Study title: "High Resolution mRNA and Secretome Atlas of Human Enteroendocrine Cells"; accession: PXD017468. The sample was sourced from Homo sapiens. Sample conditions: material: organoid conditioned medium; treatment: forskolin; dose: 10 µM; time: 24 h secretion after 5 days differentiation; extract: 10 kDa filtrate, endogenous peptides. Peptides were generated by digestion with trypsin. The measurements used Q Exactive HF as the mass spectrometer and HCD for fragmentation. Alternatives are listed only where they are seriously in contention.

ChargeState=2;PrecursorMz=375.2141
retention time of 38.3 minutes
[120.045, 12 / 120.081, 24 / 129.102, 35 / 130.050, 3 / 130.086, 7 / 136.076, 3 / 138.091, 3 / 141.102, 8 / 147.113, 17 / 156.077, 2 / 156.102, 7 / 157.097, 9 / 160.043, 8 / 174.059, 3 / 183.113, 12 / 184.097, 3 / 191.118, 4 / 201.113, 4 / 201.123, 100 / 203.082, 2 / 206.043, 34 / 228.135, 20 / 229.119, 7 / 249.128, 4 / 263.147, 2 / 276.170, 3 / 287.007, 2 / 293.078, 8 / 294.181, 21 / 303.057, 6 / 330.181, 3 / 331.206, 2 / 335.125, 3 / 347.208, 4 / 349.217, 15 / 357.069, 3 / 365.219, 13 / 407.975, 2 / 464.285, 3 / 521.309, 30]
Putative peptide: DLGVAFK
Probability: 99%
Modifications: none; Elemental formula: C35H56N8O10; Calculated mass: 748.4119 Da; Intensity explained: 64%; Backbone bonds with an ion: 5 of 6; Taxon: Homo sapiens
Peak annotations: 201.123 a2 | 129.102 y1-H2O | 521.309 y5 | 120.081 immonium F | 294.181 y2 | 228.135 internal GVA | 147.113 y1 | 365.219 y3 | 157.097 internal GV | 130.086 y1-NH3 | 229.119 b2 | 347.208 y3-H2O | 464.285 y4 | 276.170 y2-H2O